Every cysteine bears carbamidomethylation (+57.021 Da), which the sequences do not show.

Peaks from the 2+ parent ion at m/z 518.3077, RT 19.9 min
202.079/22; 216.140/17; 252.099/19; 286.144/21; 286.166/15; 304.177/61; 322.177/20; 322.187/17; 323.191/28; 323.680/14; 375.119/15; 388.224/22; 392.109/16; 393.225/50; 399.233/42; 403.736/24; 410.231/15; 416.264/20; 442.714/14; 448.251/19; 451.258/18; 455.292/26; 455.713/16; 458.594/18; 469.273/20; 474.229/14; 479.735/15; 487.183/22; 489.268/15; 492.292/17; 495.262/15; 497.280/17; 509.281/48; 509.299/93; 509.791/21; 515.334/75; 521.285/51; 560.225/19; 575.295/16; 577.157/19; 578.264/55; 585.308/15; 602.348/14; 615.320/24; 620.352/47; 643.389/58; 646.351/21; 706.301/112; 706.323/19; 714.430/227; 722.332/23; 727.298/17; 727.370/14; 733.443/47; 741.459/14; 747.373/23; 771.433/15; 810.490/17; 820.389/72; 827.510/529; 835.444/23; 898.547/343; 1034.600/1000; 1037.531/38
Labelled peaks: {"304.177": "b3-18", "322.187": "b3", "393.225": "b4", "399.233": "y3-17", "416.264": "y3", "509.299": "precursor-18^2+", "509.791": "precursor-17^2+", "515.334": "y4", "521.285": "b5", "602.348": "b6-18", "620.352": "b6", "643.389": "y5", "714.430": "y6", "733.443": "b7", "810.490": "y7-17", "827.510": "y7", "898.547": "y8"}
Likeliest peptide: HALAQVLQR
Estimated probability: 99%
Mods: none | Precursor mass error: +2.3 ppm | Neutral mass: 1034.601 Da | Stretches of unproven order: Q8-R9

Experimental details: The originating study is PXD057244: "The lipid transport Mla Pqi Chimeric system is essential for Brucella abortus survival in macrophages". Sample origin: Brucella abortus. Sample conditions: material: cell lysate; extract: Strep-tag affinity pull-down of MpcA (MagStrep XT beads). The enzyme used for digestion was trypsin. The mass spectrometer was timsTOF Pro.